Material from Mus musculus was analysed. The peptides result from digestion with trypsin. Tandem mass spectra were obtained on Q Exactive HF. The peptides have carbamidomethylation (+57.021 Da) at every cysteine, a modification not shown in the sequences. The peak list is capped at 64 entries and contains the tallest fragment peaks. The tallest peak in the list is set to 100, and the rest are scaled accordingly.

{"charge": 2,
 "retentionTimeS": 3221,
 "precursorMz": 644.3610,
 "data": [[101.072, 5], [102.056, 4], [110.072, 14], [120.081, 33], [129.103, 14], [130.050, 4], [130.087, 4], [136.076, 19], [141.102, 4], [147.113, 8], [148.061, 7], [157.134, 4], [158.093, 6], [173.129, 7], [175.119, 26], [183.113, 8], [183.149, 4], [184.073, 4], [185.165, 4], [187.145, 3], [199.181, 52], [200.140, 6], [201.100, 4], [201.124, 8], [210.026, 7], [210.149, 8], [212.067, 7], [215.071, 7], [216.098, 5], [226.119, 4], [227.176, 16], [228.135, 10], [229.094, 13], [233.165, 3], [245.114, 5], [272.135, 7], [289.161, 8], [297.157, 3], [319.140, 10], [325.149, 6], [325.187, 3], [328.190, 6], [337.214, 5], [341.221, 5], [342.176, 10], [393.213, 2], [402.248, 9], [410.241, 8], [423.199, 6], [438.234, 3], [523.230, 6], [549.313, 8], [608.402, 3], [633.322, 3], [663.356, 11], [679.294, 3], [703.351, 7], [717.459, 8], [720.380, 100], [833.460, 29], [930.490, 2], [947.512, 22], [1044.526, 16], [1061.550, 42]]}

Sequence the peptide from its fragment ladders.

The 2+ precursor ion, m/z 644.3610, has neutral mass 1286.707 Da.

Here is the y series, read from the C-terminus and starting from water plus a proton (19.018):
y1 175.119: +156.101 = R
y2 289.161: +114.042 = N
y3 402.248: +113.087 = L/I
y4 549.313: +147.065 = F
y5 663.356: +114.043 = N
y6 720.380: +57.024 = G
y7 833.460: +113.080 = L/I
y8 947.512: +114.052 = N
y9 1061.550: +114.038 = N
Gap between the last y ion and the whole peptide (MH+): 226.16 = a mass that would fit L/I + L/I

b series | from N-terminus | start H+ (1.007):
b2 227.176: +226.169 = a mass that would fit L/I + L/I
b3 341.221: +114.045 = N

These singly charged ions give only part of the sequence: [226.169 Da]NNLGNFLNR. I and L are not distinguished.

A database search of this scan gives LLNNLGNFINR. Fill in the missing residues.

Gap 226.169 -> LL (226.168)
The whole peptide comes to 1286.710 Da, against 1286.707 measured.

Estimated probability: 0.99
Peak annotations: 120.08 [imm. F], 158.09 [y1-NH3], 175.12 [y1], 199.18 [a2], 200.14 [internal LN-CO], 201.10 [internal NN-CO], 227.18 [b2], 228.14 [internal LN], 229.09 [internal NN], 272.14 [y2-NH3], 289.16 [y2], 319.14 [internal GNF], 341.22 [b3], 342.18 [internal LNN], 402.25 [y3], 438.23 [b4-NH3], 549.31 [y4], 663.36 [y5], 703.35 [y6-NH3], 720.38 [y6], 833.46 [y7], 930.49 [y8-NH3], 947.51 [y8], 1044.53 [y9-NH3], 1061.55 [y9]